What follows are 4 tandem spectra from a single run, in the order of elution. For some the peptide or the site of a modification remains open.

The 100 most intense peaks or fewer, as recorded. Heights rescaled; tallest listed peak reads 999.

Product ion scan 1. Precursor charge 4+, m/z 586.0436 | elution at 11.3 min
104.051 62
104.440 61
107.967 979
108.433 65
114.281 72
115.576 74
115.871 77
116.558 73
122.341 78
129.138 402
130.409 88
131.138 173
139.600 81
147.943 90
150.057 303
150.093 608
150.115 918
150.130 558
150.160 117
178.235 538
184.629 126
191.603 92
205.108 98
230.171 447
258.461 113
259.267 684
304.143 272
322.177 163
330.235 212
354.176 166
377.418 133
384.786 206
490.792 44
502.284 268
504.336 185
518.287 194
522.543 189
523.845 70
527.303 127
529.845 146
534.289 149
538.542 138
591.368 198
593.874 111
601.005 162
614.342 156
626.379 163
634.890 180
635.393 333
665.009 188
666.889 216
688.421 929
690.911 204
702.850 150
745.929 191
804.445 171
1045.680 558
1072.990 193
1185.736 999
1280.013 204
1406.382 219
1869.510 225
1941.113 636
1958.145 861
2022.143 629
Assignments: no assignments
Leading candidate: no peptide assigned
Neutral mass: 2340.145 Da

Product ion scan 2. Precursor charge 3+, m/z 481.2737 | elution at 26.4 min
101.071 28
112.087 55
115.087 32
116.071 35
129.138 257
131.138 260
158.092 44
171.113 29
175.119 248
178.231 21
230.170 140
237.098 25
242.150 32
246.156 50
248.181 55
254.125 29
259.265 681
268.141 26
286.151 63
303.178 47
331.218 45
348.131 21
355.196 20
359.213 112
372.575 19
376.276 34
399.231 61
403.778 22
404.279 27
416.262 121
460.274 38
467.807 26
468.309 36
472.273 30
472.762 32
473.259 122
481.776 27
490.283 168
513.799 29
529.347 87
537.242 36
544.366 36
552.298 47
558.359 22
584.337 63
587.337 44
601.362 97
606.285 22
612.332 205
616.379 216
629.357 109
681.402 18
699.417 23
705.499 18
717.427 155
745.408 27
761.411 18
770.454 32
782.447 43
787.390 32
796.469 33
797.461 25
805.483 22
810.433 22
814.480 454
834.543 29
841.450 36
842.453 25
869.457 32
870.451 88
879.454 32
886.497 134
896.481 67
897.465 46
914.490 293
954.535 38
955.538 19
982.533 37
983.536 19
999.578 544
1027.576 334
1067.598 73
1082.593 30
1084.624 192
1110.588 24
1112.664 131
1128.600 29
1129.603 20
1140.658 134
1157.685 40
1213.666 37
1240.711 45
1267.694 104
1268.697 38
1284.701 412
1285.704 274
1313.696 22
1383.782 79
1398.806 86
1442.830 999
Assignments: no assignments
Leading candidate: unassigned
Neutral mass: 1440.799 Da

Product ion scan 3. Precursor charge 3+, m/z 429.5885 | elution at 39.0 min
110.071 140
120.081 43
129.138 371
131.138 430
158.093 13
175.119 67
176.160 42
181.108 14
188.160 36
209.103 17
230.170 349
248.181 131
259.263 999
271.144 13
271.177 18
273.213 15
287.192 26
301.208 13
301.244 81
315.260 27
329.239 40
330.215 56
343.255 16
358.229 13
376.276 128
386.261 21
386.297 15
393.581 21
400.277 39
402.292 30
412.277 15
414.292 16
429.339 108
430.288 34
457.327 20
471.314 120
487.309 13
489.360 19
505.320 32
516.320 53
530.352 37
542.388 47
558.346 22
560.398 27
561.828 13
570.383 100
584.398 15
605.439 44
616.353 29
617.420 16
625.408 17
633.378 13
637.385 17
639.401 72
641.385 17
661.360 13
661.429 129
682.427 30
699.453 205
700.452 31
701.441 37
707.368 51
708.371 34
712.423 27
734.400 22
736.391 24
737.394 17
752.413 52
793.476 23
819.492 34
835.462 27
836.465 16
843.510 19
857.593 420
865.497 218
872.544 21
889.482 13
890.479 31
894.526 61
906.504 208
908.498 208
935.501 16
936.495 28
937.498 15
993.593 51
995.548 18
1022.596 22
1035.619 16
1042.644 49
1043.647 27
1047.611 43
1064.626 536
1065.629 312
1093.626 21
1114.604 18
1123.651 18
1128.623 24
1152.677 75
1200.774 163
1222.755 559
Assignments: no assignments
Leading candidate: none found
Neutral mass: 1285.744 Da

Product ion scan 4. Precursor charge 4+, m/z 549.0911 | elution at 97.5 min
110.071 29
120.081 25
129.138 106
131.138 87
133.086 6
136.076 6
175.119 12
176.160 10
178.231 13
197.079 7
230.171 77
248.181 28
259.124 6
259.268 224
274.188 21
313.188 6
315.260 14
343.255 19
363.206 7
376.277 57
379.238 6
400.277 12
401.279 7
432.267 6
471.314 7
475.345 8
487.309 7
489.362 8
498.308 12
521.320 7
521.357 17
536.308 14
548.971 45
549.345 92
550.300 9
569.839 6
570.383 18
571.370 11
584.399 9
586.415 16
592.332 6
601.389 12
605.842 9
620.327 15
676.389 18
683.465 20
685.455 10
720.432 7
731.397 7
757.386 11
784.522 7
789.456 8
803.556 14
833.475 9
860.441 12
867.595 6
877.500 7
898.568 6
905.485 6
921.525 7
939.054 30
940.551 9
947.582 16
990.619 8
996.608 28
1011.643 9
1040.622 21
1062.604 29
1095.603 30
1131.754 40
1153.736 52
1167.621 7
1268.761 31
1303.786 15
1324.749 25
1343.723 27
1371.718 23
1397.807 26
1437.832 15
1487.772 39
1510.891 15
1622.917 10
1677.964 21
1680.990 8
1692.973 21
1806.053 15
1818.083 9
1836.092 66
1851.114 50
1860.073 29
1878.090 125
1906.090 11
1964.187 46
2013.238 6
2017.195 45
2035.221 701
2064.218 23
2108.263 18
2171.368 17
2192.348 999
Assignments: no assignments
Leading candidate: none found
Neutral mass: 2192.335 Da

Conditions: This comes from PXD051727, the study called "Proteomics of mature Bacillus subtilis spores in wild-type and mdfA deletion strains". This one is from Bacillus subtilis PY79. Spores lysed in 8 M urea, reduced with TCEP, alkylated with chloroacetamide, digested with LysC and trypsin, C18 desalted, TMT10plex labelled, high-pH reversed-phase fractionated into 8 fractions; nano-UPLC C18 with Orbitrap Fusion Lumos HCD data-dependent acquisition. Sample details: strain: PY79; material: mature spores; extract: high pH reversed-phase peptide fraction; fraction: 6. Protein digestion was performed with trypsin.